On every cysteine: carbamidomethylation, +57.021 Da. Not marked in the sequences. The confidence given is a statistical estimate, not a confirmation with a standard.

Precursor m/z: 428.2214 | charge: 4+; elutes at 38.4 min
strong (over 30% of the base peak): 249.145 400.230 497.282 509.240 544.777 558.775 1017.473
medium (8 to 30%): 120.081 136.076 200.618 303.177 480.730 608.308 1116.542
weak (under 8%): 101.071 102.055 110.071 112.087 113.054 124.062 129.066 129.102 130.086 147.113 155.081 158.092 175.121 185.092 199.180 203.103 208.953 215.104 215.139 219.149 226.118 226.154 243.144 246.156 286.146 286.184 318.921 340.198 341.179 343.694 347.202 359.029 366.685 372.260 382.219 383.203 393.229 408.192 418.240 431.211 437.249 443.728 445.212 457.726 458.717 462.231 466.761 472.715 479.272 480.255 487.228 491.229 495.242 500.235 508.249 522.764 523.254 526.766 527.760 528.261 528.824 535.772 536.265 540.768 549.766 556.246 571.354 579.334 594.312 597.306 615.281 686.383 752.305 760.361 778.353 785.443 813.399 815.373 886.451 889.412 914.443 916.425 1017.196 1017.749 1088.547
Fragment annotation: {"y1": 147.113, "y3": 372.260, "y5": 571.354, "y5 2+": 286.184, "y6": 686.383, "y6 2+": 343.694, "y7": 785.443, "y7 2+": 393.229, "y8 2+": 466.761, "b4": 528.261, "b5": 615.281, "b6": 778.353, "y1-H2O": 129.102, "y1-NH3": 130.086, "imm Q": 101.071, "imm E": 102.055, "imm R-NH3": 112.087, "imm F": 120.081, "imm Y": 136.076}
Top hit: NQRESYFVDAQPKK
Probability correct: 0.90
PTMs: none
Molecular formula: C75H116N22O24
Monoisotopic mass: 1708.8533 Da
Error: +1.9 ppm
Share of listed intensity explained: 10%

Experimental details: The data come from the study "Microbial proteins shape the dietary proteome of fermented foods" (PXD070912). Conditions of this sample: material: tempeh; extract: SDS lysate, S-Trap tryptic peptides. Digestion was done with trypsin. Instrument: Orbitrap Exploris 480 (fragmentation by HCD).